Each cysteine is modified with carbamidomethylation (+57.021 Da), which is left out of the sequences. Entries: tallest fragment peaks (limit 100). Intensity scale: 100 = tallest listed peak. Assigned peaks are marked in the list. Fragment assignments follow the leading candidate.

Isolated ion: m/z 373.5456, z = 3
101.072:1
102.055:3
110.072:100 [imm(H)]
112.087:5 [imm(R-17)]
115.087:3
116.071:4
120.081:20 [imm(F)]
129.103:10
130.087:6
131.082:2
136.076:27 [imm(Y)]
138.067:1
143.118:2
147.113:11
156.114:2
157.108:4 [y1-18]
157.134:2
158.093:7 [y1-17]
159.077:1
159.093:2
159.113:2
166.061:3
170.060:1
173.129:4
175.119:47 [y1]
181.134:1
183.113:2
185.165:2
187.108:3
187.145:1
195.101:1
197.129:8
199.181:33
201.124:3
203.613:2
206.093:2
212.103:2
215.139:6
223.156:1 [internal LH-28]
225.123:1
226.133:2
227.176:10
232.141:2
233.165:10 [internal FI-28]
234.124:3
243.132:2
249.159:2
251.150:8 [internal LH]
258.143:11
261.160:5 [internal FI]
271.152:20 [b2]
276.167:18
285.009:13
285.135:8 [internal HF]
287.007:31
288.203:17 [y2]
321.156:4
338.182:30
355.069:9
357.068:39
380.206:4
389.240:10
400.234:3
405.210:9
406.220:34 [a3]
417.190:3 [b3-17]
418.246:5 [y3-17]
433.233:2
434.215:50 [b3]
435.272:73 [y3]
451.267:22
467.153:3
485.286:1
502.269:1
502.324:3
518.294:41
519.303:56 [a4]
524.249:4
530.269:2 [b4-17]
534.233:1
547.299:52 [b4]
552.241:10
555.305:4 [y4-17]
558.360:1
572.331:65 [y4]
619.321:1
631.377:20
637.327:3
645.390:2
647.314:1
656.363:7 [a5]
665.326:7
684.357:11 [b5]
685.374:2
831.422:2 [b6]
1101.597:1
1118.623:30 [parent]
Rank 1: RNYLHFIR, 99%
Modifications: none; Molecular formula: C52H79N17O11; Theoretical neutral mass: 1117.6145 Da; Share of listed intensity explained: 59%; Observed mass: 1117.615 Da

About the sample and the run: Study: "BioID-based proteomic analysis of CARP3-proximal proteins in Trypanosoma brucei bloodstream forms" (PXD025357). Sample species: Trypanosoma brucei. Recorded for this sample: material: cells; time: bloodstream form. The peptides come from proteins digested with trypsin. MS/MS acquired on Q Exactive. Processing: isotope clusters collapsed and converted to charge 1; other peaks left as measured.